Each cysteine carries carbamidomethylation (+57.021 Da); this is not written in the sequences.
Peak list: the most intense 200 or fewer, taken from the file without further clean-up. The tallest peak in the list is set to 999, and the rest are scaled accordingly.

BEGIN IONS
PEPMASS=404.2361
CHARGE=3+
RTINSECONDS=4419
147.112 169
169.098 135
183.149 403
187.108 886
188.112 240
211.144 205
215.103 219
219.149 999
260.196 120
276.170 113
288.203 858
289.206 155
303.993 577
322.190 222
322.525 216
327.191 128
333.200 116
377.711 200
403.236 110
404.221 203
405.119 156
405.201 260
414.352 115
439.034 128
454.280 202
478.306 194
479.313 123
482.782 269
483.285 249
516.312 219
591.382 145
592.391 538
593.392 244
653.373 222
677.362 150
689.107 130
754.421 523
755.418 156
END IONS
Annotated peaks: 288.203 is y(2); 516.312 is y(4); 653.373 is y(5); 327.191 is y(5)++; 754.421 is y(6); 377.711 is y(6)++; 482.782 is y(8)++; 322.190 is y(8)+++; 219.149 is a(2); 183.149 is int PL-CO; 211.144 is int PL; 677.362 is int PLTHLD; 289.206 is y(2) isotope; 322.525 is y(8)+++ isotope; 483.285 is y(8)++ isotope; 755.418 is y(6) isotope
Call: FVPLTHLDLR
How sure: 99%
Modifications: none | Precursor error: -0.4 ppm | Intensity explained: 50% | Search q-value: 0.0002 | Residues the ladder does not order: F1-V2, P3-L4, L7-D8, L9-R10

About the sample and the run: Origin (species): Bos taurus. The sample: material: hypothalamic arcuate nucleus. Proteins were digested with trypsin. These are HCD spectra acquired on Q Exactive HF.